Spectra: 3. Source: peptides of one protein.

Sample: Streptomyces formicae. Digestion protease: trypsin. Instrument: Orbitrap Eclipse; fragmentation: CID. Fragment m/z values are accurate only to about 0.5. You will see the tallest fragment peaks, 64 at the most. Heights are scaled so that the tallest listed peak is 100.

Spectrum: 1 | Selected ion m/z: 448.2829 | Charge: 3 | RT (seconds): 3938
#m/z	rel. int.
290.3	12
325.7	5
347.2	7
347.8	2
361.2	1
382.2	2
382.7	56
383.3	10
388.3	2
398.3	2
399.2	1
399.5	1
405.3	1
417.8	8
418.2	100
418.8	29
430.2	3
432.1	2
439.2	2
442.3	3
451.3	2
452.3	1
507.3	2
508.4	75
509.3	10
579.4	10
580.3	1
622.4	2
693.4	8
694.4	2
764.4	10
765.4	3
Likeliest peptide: [TMTpro]-IGFAAAGK[TMTpro]
ID confidence: 0.99
Not ruled out: none found
Peak assignments:
| m/z | ion |
|---|---|
| 418.2 | b6++ or b1 |
| 508.4 | y2 |
| 382.7 | b5++ |
| 290.3 | y3++ |
| 579.4 | y3 |
| 509.3 | y2 isotope |
| 764.4 | b5 |
| 693.4 | b4 |
| 347.2 | b4++ |
| 325.7 | y4++ |
| 442.3 | prec-H2O+++ |
| 765.4 | b5 isotope |
| 694.4 | b4 isotope |
| 580.3 | y3 isotope |

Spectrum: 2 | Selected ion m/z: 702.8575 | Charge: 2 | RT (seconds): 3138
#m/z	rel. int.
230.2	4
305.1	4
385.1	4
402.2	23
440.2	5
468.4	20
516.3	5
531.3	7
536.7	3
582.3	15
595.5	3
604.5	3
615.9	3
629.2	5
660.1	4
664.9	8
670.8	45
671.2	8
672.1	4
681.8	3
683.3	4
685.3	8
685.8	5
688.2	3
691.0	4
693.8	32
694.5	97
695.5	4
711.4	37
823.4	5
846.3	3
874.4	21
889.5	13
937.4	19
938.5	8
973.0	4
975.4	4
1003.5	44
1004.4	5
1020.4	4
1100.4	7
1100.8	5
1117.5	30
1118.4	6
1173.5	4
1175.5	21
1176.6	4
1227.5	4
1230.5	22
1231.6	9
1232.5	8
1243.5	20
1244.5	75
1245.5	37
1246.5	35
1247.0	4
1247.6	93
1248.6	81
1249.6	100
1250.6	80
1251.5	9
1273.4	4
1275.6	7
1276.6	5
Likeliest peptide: [TMTpro]-YNEYENLR
ID confidence: 0.99
Not ruled out: none found
Peak assignments:
| m/z | ion |
|---|---|
| 1003.5 | b5 |
| 711.4 | b3 |
| 693.8 | prec-H2O++ |
| 1117.5 | b6 |
| 402.2 | y3 |
| 1230.5 | b7 |
| 874.4 | b4 |
| 468.4 | b1 |
| 937.4 | y7 |
| 582.3 | b2 |
| 1231.6 | b7 isotope |
| 938.5 | y7 isotope |
| 1100.4 | b6-NH3 |
| 531.3 | y4 |
| 1118.4 | b6 isotope |
| 823.4 | y6 |
| 1004.4 | b5 isotope |
| 440.2 | a1 |
| 385.1 | y3-NH3 |
| 683.3 | a3 |

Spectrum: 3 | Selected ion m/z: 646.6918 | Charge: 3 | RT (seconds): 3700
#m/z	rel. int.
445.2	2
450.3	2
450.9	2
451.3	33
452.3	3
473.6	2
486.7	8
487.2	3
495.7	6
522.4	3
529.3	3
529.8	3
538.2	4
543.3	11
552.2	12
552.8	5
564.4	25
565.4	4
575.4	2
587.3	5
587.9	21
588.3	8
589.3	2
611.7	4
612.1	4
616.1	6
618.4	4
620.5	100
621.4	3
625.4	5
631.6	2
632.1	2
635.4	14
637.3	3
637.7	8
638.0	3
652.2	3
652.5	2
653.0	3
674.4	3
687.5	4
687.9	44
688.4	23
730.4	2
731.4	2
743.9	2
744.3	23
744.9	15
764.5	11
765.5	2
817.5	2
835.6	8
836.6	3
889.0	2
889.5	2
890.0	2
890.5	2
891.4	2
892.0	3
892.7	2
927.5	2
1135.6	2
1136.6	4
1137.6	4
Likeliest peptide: [TMTpro]-HQDGM[Oxidation]TLAEALK[TMTpro]
ID confidence: 0.99
Not ruled out: none found
Peak assignments:
| m/z | ion |
|---|---|
| 687.9 | b10++ |
| 451.3 | y1 |
| 564.4 | y2 |
| 744.3 | b11++ |
| 587.9 | b8++ |
| 635.4 | y3 |
| 552.2 | b7++ or b2-H2O |
| 543.3 | b7-H2O++ |
| 764.5 | y4 |
| 486.7 | b6-H2O++ |
| 835.6 | y5 |
| 495.7 | b6++ |
| 565.4 | y2 isotope |
| 452.3 | y1 isotope |
| 836.6 | y5 isotope |
| 889.5 | b5 |
| 765.5 | y4 isotope |
| 652.5 | b9++ |

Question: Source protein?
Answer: Proteasome subunit alpha (prcA, A0A291Q4N4).

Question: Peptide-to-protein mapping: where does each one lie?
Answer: IGFAAAGK (60-67), YNEYENLR (68-75), HQDGMTLAEALK (170-181).

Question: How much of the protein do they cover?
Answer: 28 of 261 residues covered (11%).